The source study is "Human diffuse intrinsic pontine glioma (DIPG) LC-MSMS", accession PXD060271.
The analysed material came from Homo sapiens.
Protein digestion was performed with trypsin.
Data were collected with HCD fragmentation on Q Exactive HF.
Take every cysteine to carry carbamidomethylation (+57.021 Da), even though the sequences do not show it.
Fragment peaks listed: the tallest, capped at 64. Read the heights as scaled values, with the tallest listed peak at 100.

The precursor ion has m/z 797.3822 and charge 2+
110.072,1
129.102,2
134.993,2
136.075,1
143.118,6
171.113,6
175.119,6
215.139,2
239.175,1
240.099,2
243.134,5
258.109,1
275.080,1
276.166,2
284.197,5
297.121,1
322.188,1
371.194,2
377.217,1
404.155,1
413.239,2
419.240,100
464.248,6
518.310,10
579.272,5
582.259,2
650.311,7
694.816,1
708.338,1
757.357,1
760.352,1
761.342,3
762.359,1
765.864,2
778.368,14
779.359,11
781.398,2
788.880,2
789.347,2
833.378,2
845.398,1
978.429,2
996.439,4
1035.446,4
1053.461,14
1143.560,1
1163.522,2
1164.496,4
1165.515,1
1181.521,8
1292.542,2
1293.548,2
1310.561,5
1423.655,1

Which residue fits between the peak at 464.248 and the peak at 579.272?
Gap: 115.024 | Match: aspartate (D) | Residue mass: 115.027

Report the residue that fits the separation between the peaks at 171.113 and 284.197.
Taking the difference yields 113.084, in agreement with leucine or isoleucine (L/I), residue mass 113.084.

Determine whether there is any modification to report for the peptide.
Yep: dioxidation on W7.

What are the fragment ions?
175.119 (y1 +R) | 276.166 (y2 +T) | 377.217 (y3 +T) | 464.248 (y4 +S) | 579.272 (y5 +D) | 650.311 (y6 +A) | 778.368 (y7 +Q) | 996.439 (y8 +W[Dioxidation]) | 1053.461 (y9 +G) | 1181.521 (y10 +Q) | 1310.561 (y11 +E) | 1423.655 (y12 +L) | 171.113 (b2 +GI) | 284.197 (b3 +L) | 413.239 (b4 +E) | 760.352 (y7-H2O) | 761.342 (y7-NH3) | 978.429 (y8-H2O) | 1035.446 (y9-H2O) | 1164.496 (y10-NH3) | 582.259 (y10-H2O^2) | 1292.542 (y11-H2O) | 143.118 (a2) | 215.139 (int(LE-CO)) | 240.099 (int(EQ-H2O)) | 243.134 (int(LE)) | 258.109 (int(EQ)) | 371.194 (int(LEQ)) | 404.155 (int(QGW[Dioxidation])) | 1293.548 (y11-H2O+i)

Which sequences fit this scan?
#1 GILEQGW[Dioxidation]QADSTTR	90%

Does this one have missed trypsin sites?
Count: 0.